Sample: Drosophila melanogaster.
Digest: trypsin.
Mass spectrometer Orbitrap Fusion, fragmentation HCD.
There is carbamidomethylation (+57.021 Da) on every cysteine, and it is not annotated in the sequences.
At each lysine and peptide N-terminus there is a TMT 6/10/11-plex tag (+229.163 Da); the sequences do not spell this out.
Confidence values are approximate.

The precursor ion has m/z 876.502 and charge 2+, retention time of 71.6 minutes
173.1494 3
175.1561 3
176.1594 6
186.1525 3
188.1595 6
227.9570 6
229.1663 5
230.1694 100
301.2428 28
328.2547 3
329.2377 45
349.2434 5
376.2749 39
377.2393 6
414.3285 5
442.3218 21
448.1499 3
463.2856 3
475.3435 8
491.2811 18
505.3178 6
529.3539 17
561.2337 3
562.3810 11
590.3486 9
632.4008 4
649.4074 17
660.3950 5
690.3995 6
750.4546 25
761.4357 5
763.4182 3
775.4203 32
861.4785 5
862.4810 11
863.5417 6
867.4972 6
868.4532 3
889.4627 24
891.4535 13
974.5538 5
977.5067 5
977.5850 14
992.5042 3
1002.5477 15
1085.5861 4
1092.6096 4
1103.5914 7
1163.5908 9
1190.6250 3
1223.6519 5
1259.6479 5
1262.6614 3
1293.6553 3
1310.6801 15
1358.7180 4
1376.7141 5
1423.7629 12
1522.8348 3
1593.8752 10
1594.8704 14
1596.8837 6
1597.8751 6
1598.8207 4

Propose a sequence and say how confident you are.
VISMDNITSSVK
Certainty: very high, 99%

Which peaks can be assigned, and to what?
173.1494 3 ?
175.1561 3 ?
176.1594 6 ?
186.1525 3 ?
188.1595 6 ?
227.9570 6 ?
229.1663 5 ?
230.1694 100 intact tag
301.2428 28 a1
328.2547 3 ?
329.2377 45 b1
349.2434 5 ?
376.2749 39 y1
377.2393 6 ?
414.3285 5 a2
442.3218 21 b2
448.1499 3 int. SMDN
463.2856 3 ?
475.3435 8 y2
491.2811 18 ?
505.3178 6 ?
529.3539 17 b3
561.2337 3 ?
562.3810 11 y3
590.3486 9 ?
632.4008 4 a4
649.4074 17 y4
660.3950 5 b4
690.3995 6 ?
750.4546 25 y5
761.4357 5 ?
763.4182 3 ?
775.4203 32 b5
861.4785 5 ?
862.4810 11 ?
863.5417 6 y6
867.4972 6 parent-H2O++
868.4532 3 ?
889.4627 24 b6
891.4535 13 ?
974.5538 5 a7
977.5067 5 ?
977.5850 14 y7
992.5042 3 ?
1002.5477 15 b7
1085.5861 4 b8-H2O
1092.6096 4 y8
1103.5914 7 b8
1163.5908 9 ?
1190.6250 3 b9
1223.6519 5 y9
1259.6479 5 b10-H2O
1262.6614 3 ?
1293.6553 3 y10-NH3
1310.6801 15 y10
1358.7180 4 b11-H2O
1376.7141 5 ?
1423.7629 12 y11
1522.8348 3 ?
1593.8752 10 ?
1594.8704 14 ?
1596.8837 6 ?
1597.8751 6 ?
1598.8207 4 ?

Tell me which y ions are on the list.
y1, y2, y3, y4, y5, y6, y7, y8, y9, y10 and y11.

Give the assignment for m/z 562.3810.
m/z: 562.3810 | Ion: y3 | Description: the last 3 residues (SVK), charge 1+